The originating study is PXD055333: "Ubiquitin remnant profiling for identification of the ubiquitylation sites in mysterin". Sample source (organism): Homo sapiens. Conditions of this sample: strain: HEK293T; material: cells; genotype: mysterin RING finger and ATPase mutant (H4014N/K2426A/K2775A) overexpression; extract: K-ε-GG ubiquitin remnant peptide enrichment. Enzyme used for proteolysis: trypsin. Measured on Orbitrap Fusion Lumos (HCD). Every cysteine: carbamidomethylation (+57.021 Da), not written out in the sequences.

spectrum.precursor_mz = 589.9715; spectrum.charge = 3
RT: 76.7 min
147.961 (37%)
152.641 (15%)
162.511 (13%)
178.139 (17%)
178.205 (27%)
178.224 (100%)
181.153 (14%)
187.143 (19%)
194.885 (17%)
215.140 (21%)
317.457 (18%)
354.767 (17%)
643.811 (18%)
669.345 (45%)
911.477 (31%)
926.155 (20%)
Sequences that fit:
- LTAEAEELK(+114.04)PFFMK [0.60]
- another sequence or form [0.40]
Measured neutral mass: 1766.893 Da
Labelled peaks: 187.143: a2, 215.140: b2, 669.345: y5, 911.477: y6